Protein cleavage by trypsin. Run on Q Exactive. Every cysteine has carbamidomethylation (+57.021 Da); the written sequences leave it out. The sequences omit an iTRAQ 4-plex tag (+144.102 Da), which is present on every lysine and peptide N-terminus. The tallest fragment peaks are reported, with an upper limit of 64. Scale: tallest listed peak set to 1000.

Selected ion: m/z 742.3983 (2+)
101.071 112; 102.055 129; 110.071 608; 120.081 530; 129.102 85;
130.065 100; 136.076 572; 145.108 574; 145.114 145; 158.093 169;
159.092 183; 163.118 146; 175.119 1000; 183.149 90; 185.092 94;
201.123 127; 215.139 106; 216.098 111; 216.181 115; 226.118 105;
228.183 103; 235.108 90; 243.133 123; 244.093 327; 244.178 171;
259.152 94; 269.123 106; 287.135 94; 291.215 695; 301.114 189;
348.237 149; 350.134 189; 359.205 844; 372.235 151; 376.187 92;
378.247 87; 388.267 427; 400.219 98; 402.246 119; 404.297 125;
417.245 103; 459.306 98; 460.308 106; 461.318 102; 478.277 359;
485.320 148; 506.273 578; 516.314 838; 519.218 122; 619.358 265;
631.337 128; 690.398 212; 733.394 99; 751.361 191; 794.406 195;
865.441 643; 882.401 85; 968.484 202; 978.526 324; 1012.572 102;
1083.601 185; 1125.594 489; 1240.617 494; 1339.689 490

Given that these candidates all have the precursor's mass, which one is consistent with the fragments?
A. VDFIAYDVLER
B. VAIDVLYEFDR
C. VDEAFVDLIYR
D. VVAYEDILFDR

A
Match counts for b and y ions: 15 for A, 3 for B, 5 for C and 3 for D.

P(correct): 99%
Fragment assignments: 102.06: immonium E | 120.08: immonium F | 136.08: immonium Y | 145.11: tag ion | 158.09: y1-NH3 | 175.12: y1 | 215.14: int. LE-CO | 216.18: a1 | 235.11: int. AY | 243.13: int. LE | 244.18: b1 | 287.14: y2-NH3 | 350.13: int. AYD | 359.21: b2 | 376.19: int. DFI | 400.22: y3-NH3 | 417.25: y3 | 478.28: a3 | 506.27: b3 | 516.31: y4 | 619.36: b4 | 631.34: y5 | 690.40: b5 | 733.39: prec-H2O++ | 794.41: y6 | 865.44: y7 | 968.48: b7 | 978.53: y8 | 1125.59: y9 | 1240.62: y10